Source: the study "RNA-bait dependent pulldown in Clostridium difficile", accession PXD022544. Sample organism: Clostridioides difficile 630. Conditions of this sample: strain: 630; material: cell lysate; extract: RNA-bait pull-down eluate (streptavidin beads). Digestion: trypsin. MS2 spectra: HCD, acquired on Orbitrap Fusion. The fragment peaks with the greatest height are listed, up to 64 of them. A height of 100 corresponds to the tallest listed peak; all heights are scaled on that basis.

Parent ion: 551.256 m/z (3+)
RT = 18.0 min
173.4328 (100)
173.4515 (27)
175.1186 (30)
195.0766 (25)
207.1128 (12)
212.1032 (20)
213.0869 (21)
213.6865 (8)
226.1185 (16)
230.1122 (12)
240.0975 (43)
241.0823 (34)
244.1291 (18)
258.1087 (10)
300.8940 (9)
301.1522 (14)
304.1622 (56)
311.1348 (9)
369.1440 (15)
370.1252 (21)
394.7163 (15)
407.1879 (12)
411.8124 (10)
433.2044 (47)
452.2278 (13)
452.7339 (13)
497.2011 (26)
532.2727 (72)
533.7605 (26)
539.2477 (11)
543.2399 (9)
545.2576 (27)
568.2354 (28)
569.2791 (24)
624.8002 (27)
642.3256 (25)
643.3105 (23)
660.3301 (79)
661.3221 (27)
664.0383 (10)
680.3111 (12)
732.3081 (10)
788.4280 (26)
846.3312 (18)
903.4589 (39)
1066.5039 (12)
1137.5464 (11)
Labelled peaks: {"y1+ +R": 175.1186, "y2+ +E": 304.1622, "y3+ +E": 433.2044, "y4+ +V": 532.2727, "y5+ +Q": 660.3301, "y6+ +K": 788.4280, "y6++": 394.7163, "y7+ +D": 903.4589, "y7++": 452.2278, "y8+ +Y": 1066.5039, "y8++": 533.7605, "y9+ +A": 1137.5464, "y9++": 569.2791, "b2+ +QE": 258.1087, "y5-H2O+": 642.3256, "y5-NH3+": 643.3105, "y10-NH3++": 624.8002, "b2-H2O+": 240.0975, "b2-NH3+": 241.0823, "b3-H2O+": 369.1440, "b3-NH3+": 370.1252, "b4-H2O+": 497.2011, "b5-H2O+": 568.2354, "b7-H2O+": 846.3312, "a2+": 230.1122, "p-H2O+++": 545.2576, "internal-DK": 244.1291, "y7++ isotope": 452.7339}
Top hit: QEEQAYDKQVEER 99%
Monoisotopic mass: 1650.7485 Da
Explained intensity: 69%
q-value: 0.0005
Protein: ABC-type transport system, ATP-binding protein (CD630_07850, Q189Y0)
Location: 255-267
Observed mass: 1650.746 Da
Order not shown by the fragments: Q1-E2, E3-Q4